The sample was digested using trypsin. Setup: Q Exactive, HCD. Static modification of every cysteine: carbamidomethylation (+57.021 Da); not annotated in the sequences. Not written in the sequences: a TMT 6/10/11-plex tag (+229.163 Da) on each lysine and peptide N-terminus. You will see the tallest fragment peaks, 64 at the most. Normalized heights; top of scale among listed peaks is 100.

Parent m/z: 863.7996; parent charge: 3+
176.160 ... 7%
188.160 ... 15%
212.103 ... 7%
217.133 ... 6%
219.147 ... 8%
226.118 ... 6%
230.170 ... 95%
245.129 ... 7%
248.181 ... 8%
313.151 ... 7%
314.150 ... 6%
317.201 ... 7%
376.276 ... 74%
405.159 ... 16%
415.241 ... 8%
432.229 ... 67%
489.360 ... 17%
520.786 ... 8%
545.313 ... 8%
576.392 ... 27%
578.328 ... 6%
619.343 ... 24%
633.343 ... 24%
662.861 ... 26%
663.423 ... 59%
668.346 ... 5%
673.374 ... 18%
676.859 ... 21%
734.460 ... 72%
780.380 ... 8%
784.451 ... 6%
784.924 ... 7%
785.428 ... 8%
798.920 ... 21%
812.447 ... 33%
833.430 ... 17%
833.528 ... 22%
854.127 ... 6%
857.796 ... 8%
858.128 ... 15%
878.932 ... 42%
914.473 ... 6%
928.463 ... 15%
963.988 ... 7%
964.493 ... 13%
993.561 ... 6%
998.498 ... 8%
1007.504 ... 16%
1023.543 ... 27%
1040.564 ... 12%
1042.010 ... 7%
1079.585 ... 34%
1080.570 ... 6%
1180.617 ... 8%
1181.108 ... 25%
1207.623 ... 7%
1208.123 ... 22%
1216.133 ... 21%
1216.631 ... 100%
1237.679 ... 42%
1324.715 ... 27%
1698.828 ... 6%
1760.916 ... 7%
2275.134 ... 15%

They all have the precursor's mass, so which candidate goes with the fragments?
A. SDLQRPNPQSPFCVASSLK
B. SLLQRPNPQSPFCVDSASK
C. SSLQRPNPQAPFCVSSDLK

A fits best.

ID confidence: confident
Annotated peaks:
mz,ion
212.103,internal PN
217.133,internal PF-28
226.118,internal PQ
230.170,intact tag
245.129,internal PF
313.151,internal PQS
317.201,b(1)
376.276,y(1)
405.159,internal PFC
415.241,b(5)^2+
432.229,b(2)
489.360,y(2)
520.786,b(7)^2+
545.313,b(3)
576.392,y(3)
619.343,y(9)^2+
633.343,b(9)^2+
662.861,y(10)^2+
663.423,y(4)
668.346,b(10)-17^2+
673.374,b(4)
676.859,b(10)^2+
734.460,y(5)
798.920,b(12)^2+
812.447,b(5)-17
833.528,y(6)
857.796,parent-18^3+
858.128,parent-17^3+
878.932,b(13)^2+
928.463,b(14)^2+
963.988,b(15)^2+
964.493,b(15)^2+ iso1
993.561,y(7)
998.498,b(16)-18^2+
1007.504,b(16)^2+
1023.543,b(7)-17
1040.564,b(7)
1042.010,b(17)-18^2+
1079.585,y(17)^2+
1237.679,y(9)
1324.715,y(10)
1760.916,y(14)